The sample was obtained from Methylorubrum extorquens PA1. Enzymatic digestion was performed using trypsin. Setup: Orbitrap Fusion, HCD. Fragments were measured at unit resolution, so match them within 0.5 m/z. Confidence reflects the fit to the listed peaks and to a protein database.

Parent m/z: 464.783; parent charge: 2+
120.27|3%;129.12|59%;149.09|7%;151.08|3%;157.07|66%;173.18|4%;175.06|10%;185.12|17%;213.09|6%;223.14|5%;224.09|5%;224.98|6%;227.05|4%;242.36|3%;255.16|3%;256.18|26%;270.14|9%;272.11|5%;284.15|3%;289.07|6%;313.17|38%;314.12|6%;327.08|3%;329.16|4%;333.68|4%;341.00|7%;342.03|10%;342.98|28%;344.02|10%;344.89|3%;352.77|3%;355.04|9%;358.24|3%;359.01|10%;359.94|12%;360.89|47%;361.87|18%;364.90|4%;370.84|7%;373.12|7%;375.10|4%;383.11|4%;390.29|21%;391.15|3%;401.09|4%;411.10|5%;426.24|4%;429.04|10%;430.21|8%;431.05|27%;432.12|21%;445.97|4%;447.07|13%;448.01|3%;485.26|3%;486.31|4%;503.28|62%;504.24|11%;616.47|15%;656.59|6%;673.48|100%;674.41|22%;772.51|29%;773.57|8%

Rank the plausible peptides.
(carb)-LVGILTNR, 0.90

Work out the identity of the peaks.
| m/z | ion |
|---|---|
| 129.12 | a1 |
| 157.07 | b1 |
| 175.06 | y1 |
| 256.18 | b2 |
| 272.11 | y2-17 |
| 313.17 | b3 |
| 390.29 | y3 |
| 391.15 | y3 iso1 |
| 426.24 | b4 |
| 485.26 | y4-18 |
| 486.31 | y4-17 |
| 503.28 | y4 |
| 504.24 | y4 iso1 |
| 616.47 | y5 |
| 673.48 | y6 |
| 674.41 | y6 iso1 |
| 772.51 | y7 |
| 773.57 | y7 iso1 |

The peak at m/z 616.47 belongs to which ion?
m/z 616.47 is assigned as y5, that is, the last 5 residues (ILTNR), charge 1+.

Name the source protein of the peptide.
Inosine-5'-monophosphate dehydrogenase (guaB, A0A1S1P243), residues 139 to 146.

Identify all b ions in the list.
b1, b2, b3 and b4.